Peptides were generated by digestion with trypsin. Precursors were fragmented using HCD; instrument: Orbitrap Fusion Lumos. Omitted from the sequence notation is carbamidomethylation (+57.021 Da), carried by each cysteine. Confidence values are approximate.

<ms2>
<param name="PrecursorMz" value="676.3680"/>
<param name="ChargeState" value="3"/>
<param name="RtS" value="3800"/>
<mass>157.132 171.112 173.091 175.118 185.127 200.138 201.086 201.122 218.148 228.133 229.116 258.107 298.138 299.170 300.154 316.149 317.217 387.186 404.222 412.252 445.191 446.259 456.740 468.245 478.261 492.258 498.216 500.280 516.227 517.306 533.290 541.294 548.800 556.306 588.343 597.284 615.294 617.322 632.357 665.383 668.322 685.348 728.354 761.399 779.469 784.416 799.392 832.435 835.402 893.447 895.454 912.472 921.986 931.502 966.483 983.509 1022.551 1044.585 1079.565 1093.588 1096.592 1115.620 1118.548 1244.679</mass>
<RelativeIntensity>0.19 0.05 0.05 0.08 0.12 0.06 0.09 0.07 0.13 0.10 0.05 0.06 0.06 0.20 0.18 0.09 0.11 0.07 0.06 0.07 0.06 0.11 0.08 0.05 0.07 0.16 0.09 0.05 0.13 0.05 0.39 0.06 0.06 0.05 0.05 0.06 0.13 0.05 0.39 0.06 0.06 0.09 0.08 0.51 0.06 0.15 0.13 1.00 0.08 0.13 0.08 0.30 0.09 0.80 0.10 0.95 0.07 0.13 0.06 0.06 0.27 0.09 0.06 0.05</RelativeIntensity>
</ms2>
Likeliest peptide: ALNLQ(deam)DKQAIVAEVSEVAK
Chance of being right: 0.85
Other possibilities: ALN(deam)LQDKQAIVAEVSEVAK, probability 0.10
Too few site-determining ions to place the modification firmly.
Molecular formula: C88H151N23O31
Mass error: -6.1 ppm
Explained intensity: 79%
Cleavages seen: 15 of 18
Neutral mass: 2026.082 Da
Order not fixed by the main ion series: A1-L2, D6-K7, A18-K19
Annotated peaks, taking the likeliest candidate:
157.132,a2
171.112,internal VA
173.091,internal AE-CO
185.127,b2
200.138,y2-H2O
201.086,internal AE
201.122,y2-NH3
218.148,y2
228.133,internal LN
229.116,internal EV
298.138,internal EVS-H2O
299.170,b3
300.154,internal VAE
316.149,internal EVS
317.217,y3
387.186,internal AEVS
412.252,b4
445.191,internal EVSE
446.259,y4
456.740,b8++
492.258,b9++
533.290,y5
541.294,b5
548.800,b10++
632.357,y6
761.399,y7
784.416,b7
832.435,y8
912.472,b8
921.986,y17++
931.502,y9
966.483,b9-NH3
983.509,b9
1044.585,y10
1079.565,b10-NH3
1096.592,b10
1115.620,y11